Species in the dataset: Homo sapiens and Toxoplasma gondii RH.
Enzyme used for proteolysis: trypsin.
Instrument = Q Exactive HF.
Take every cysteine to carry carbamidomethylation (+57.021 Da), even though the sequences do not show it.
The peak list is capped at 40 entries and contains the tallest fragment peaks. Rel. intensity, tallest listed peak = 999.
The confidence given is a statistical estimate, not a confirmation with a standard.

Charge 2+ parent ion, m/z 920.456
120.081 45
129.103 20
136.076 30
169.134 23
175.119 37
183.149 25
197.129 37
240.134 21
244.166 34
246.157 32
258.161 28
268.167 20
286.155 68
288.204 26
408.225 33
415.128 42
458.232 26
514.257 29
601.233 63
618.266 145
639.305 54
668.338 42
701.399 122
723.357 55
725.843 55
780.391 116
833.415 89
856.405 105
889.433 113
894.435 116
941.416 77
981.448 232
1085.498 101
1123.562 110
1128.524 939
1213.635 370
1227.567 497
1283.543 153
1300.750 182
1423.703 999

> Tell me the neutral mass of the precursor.
The neutral mass is 1838.897 Da, from (m/z − 1.00728) × 2.

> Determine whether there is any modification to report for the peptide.
No, there is none to report.

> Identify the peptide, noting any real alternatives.
VWMPVVFSYLPCDAR
How sure: 99%

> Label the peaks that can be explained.
120.081 = imm. F, 136.076 = imm. Y, 169.134 = internal-PV-CO, 175.119 = y1+, 197.129 = internal-PV, 246.157 = y2+, 258.161 = a2+, 286.155 = b2+, 514.257 = b4+, 601.233 = y5-NH3+, 618.266 = y5+, 981.448 = y8+, 1128.524 = y9+, 1227.567 = y10+, 1423.703 = y12+